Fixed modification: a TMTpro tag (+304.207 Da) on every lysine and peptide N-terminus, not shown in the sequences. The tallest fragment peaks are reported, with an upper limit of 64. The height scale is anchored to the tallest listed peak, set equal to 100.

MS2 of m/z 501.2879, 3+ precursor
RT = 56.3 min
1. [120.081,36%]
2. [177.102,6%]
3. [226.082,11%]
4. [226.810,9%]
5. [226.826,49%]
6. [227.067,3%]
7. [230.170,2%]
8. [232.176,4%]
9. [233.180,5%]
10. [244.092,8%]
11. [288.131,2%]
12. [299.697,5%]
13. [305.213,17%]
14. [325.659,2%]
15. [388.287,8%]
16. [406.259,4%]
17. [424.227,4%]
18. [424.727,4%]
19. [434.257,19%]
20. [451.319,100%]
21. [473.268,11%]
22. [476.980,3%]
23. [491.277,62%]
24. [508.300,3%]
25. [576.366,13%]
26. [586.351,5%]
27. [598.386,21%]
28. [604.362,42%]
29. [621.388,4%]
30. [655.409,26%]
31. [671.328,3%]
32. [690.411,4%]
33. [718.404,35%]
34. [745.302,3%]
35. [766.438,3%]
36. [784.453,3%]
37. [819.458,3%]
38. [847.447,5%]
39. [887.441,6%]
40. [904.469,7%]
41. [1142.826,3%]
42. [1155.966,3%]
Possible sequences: {"EGLNEGFK": "confident"}
Modifications: only the fixed ones | Monoisotopic mass: 1500.8433 Da | Share of listed intensity explained: 78% | Backbone bonds with an ion: 7 of 7 | Precursor neutral mass: 1500.842 Da
Peak labels:
- y1, 451.319
- y2, 598.386
- y2++, 299.697
- y3, 655.409
- y4, 784.453
- b1, 434.257
- b2, 491.277
- b3, 604.362
- b4, 718.404
- b5, 847.447
- b6, 904.469
- y4-H2O, 766.438
- b2-H2O, 473.268
- b3-H2O, 586.351
- b6-NH3, 887.441
- a1, 406.259
- a3, 576.366
- a4, 690.411
- int(NE-H2O), 226.082
- int(NE), 244.092
- F immonium, 120.081
- intact tag, 305.213

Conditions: Digestion was done with trypsin. MS instrument: Orbitrap Fusion Lumos.